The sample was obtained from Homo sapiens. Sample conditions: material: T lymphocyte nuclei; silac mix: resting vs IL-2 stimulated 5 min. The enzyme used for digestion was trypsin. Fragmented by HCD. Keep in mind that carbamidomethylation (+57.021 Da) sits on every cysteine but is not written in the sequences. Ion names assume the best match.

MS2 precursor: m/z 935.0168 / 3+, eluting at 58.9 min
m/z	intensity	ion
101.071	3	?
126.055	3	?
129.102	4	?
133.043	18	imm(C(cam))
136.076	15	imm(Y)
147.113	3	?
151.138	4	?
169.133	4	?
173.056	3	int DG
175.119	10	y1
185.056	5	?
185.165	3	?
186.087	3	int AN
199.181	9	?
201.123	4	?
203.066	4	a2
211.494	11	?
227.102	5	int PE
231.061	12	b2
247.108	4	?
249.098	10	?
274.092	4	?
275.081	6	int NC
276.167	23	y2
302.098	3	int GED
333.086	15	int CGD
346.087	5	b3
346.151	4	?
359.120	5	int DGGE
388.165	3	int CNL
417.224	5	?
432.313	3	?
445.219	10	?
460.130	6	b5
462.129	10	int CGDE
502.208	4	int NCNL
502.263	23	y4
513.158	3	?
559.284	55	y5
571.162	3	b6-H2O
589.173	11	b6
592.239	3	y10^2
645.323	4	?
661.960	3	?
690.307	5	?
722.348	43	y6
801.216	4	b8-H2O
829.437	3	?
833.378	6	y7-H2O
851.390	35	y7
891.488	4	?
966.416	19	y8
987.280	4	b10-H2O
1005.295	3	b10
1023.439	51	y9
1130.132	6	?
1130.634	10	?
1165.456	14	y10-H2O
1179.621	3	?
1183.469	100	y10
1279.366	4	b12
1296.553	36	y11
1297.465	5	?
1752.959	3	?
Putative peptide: DDDGGEDDDANCNLICGDEYGPETR picked at isotope +1
Assignment confidence: 0.85
Share of listed intensity explained: 80%; Bond coverage: 16 of 24; Source protein: ATP-dependent RNA helicase A (DHX9, Q08211); Protein positions: 597-621; Taxon: Homo sapiens; Observed mass: 2802.029 Da (M+1 peak); Order not fixed by the main ion series: D7-A10, N11-C12, N13-L14, P22-E23